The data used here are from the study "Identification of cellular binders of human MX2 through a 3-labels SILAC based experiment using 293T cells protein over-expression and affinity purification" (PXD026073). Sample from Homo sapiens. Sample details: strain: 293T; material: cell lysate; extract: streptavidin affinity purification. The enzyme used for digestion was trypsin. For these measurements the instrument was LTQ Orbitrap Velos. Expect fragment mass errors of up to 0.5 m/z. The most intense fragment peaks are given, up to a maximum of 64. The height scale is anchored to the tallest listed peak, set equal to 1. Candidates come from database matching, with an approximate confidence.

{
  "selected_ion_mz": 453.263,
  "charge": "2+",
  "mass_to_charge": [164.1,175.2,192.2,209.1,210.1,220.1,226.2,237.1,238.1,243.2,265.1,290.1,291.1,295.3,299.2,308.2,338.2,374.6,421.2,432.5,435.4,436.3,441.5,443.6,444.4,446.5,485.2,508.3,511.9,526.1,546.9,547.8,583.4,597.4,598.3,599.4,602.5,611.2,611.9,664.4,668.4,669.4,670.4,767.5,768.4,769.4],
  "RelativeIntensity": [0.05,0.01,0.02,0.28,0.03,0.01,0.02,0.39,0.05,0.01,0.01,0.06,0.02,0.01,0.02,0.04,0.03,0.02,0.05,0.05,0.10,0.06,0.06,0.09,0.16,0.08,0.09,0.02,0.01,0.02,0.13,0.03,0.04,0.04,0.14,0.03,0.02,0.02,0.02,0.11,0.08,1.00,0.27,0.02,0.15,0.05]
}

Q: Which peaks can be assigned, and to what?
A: y(3) at 299.2, y(5) at 485.2, y(6) at 598.3, y(7) at 669.4, y(8) at 768.4, b(2) at 237.1, b(3) at 308.2, b(4) at 421.2, b(7) at 664.4, b(3)-H2O at 290.1, a(2) at 209.1, precursor-H2O 2+ at 444.4, y(6) M+1 at 599.4, y(7) M+1 at 670.4, y(8) M+1 at 769.4

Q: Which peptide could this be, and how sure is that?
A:
1) HVALSVGGR(+10.01): high

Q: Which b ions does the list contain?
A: b2, b3, b4 and b7.

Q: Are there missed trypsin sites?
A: None.

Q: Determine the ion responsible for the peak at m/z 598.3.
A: The signal at m/z 598.3 is annotated y(6): the last 6 residues (LSVGGR), charge 1+.

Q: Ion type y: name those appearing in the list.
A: y3, y5, y6, y7 and y8.